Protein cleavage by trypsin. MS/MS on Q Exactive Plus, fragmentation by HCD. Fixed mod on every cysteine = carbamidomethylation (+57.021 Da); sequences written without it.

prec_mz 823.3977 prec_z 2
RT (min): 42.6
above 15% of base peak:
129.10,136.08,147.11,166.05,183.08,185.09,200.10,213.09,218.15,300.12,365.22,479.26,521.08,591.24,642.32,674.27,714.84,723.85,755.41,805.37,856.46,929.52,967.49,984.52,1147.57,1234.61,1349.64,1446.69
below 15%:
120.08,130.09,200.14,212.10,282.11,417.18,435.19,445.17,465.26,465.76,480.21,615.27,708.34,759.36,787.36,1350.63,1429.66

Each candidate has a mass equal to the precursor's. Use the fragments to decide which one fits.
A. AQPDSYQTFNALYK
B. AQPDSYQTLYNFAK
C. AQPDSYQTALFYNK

B fits best. Totals of matched b and y ions: 10 for A, 14 for B and 10 for C.

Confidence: 0.99
Peak annotations:
F immonium 120.08
y1-H2O 129.10
y1-NH3 130.09
Y immonium 136.08
y1 147.11
b2-NH3 183.08
internal PD-CO 185.09
b2 200.10
y2-H2O 200.14
internal PD 213.09
y2 218.15
internal PDS-H2O 282.11
internal PDS 300.12
y3 365.22
y4 479.26
internal SYQT 480.21
internal PDSYQ 591.24
y5 642.32
y12-H2O(2+) 714.84
y12(2+) 723.85
y6 755.41
y7 856.46
y8-NH3 967.49
y8 984.52
y9 1147.57
y10 1234.61
y11 1349.64
y12-NH3 1429.66
y12 1446.69